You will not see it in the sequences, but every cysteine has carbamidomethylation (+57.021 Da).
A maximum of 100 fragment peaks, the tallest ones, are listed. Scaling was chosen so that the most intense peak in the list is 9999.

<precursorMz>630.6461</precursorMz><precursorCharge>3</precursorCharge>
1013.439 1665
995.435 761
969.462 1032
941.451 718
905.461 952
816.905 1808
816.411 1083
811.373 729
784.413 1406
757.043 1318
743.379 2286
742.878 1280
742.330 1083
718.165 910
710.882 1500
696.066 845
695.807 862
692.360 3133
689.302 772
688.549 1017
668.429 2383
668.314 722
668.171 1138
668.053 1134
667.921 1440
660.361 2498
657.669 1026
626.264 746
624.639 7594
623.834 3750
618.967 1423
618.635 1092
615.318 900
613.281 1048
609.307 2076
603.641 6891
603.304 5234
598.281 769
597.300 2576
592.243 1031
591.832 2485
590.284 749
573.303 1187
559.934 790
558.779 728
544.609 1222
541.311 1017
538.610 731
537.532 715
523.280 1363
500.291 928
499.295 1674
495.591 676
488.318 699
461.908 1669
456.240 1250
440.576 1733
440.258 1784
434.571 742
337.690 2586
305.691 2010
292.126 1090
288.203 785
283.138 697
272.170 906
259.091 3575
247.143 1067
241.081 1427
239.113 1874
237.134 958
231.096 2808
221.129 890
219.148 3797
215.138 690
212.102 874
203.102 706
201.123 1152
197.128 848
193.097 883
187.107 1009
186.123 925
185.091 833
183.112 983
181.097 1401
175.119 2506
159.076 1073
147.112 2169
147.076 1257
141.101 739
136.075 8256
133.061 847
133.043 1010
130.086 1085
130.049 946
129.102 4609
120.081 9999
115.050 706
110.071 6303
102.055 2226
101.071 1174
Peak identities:
y1 175.12
y2 272.17
y5²⁺ 337.69
y10²⁺ 573.30
y11²⁺ 623.83
y12²⁺ 692.36
y13²⁺ 742.88
y13³⁺ 495.59
y14²⁺ 816.41
y14³⁺ 544.61
b2 259.09
y5-CH4SO²⁺ 305.69
y11-CH4SO²⁺ 591.83
y11-NH3²⁺ 615.32
y12-CH4SO²⁺ 660.36
y13-CH4SO²⁺ 710.88
y14-CH4SO²⁺ 784.41
b2-H2O 241.08
b5-H2O 626.26
b8-H2O 941.45
a1 102.06
a2 231.10
precursor-CH4SO³⁺ 609.31
precursor-H2O³⁺ 624.64
H immonium 110.07
F immonium 120.08
y13²⁺ 13C 743.38
Plausible peptides:
#1 EEFTHTTLAADVM[Oxidation]RPR [99%]
Mods: oxidation on M13
Protein match: H(+)/Cl(-) exchange transporter 3 (CLCN3, P51790)
Residues: 646-661
Order taken from the database: T7-D11, V12-R14

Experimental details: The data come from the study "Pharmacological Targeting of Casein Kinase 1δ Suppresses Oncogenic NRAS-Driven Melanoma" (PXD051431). Species of origin: Homo sapiens. The study asks how oncogenic NRAS Q61 mutants are stabilised in melanoma and identifies CK1δ and the deubiquitinase USP46 as regulators. Tandem affinity purification coupled to mass spectrometry was used to find interactors of FLAG-S-tagged NRAS Q61R and USP46, compared with an empty vector control, in melanoma cells. Sample conditions: material: cells; treatment: bait: FLAG-S-USP46; extract: tandem affinity purification (anti-FLAG then S-protein). Cleaved with trypsin. Spectra were recorded on Q Exactive using HCD fragmentation.